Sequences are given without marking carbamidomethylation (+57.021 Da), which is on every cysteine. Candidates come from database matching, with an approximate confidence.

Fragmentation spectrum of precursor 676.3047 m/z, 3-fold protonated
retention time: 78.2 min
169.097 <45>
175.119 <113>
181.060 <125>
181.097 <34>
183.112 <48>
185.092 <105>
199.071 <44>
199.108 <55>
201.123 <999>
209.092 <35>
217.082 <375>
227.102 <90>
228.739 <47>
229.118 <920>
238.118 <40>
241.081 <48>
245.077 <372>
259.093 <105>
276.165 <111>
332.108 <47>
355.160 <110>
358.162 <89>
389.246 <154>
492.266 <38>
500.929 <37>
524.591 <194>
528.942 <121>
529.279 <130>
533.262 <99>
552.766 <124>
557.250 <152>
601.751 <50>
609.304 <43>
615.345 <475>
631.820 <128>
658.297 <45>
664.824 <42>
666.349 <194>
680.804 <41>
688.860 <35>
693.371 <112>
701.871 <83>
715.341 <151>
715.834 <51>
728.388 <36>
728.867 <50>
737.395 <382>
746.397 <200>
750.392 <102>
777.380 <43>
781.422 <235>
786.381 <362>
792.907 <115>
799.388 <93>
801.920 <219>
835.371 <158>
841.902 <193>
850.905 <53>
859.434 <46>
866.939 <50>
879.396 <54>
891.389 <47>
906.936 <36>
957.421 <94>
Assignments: 175.119 y1, 276.165 y2, 389.246 y3, 615.345 y5, 879.396 y7, 601.751 y9++, 658.297 y10++, 835.371 y13++, 557.250 y13+++, 229.118 b2, 358.162 b3, 781.422 y7-H3PO4, 552.766 y9-H3PO4++, 609.304 y10-H3PO4++, 786.381 y13-H3PO4++, 850.905 y14-H3PO4++, 201.123 a2, 199.108 int(EP-CO), 209.092 int(EP-H2O), 227.102 int(EP), 241.081 int(EE-H2O), 259.093 int(EE), 355.160 int(PEQ)
ID: VEEPEQIRS[Phospho]PS[Phospho]PEITR
P(correct): 0.90
Theoretical neutral mass: 2025.8810 Da
Mass error: +5.6 ppm
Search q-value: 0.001
Protein: SET domain-containing protein (CELE_T11G6.5, G5EDY1)

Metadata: organism=Caenorhabditis elegans. The sample: material: whole animals, neuronal proteins labelled by TurboID; genotype: pan-neuronal pkc-1(A160E) gain of function; pan-neuronal TurboID; time: young adult; extract: streptavidin-enriched proteins, phosphopeptides. Proteolysis was carried out with trypsin. The fragmentation method was HCD, and the measurements were made on Q Exactive HF.